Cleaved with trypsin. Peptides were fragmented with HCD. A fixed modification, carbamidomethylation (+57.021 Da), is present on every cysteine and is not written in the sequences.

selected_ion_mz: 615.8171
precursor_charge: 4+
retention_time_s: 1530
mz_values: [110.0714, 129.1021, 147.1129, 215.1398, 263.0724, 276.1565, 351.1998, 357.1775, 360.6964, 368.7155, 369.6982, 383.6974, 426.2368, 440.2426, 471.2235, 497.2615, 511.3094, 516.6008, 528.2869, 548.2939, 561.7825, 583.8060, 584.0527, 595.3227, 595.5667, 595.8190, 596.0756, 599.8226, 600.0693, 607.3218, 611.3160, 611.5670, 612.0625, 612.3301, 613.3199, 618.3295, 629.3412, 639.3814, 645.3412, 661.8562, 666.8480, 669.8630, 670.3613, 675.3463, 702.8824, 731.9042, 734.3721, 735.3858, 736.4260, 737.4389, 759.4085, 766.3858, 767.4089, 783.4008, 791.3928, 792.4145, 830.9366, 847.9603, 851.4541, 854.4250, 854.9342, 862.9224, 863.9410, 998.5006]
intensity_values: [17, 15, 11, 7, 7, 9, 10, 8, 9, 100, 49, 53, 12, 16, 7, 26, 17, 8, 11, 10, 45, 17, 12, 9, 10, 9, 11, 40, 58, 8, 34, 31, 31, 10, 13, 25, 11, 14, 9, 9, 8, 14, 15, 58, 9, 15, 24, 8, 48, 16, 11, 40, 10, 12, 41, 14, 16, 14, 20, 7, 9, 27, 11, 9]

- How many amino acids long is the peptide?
  It contains 20 residues.

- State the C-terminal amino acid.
  Residue: lysine (K).

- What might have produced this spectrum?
  1. ELRETHLNELNIM[Oxidation]DPQHRAK, confident, 99%

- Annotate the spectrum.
  368.7155 -> y6++, 600.0693 -> prec-CH4SO++++ M+1, 675.3463 -> b11++, 383.6974 -> b6++, 736.4260 -> y6, 561.7825 -> b9++, 791.3928 -> y13++, 766.3858 -> b6, 599.8226 -> prec-CH4SO++++, 611.3160 -> y15+++, 611.5670 -> prec-NH3++++, 862.9224 -> b14++, 497.2615 -> b8++, 618.3295 -> b10++, 734.3721 -> y12++, 851.4541 -> y7, 110.0714 -> imm H, 511.3094 -> y4, 440.2426 -> b7++, 731.9042 -> b12++, 129.1021 -> y1-H2O, 670.3613 -> y11++ M+1, 669.8630 -> y11++, 639.3814 -> y5, 613.3199 -> y10++, 426.2368 -> y7++, 528.2869 -> b4, 147.1129 -> y1, 854.9342 -> b14-NH3++ M+1, 998.5006 -> y8, 357.1775 -> int(LNE), 854.4250 -> b14-NH3++, 215.1398 -> a2, 471.2235 -> int(NELN), 263.0724 -> int(M[Oxidation]D)

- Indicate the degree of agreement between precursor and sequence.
  Error in ppm: +2.2 (calculated m/z 615.8158).

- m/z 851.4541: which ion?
  m/z 851.4541 = y7; the last 7 residues (DPQHRAK), charge 1+.

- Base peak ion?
  m/z 368.7155 is y6++: the last 6 residues (PQHRAK), charge 2+.

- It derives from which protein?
  SAM and SH3 domain-containing protein 3 (SASH3, O75995), residues 286 to 305.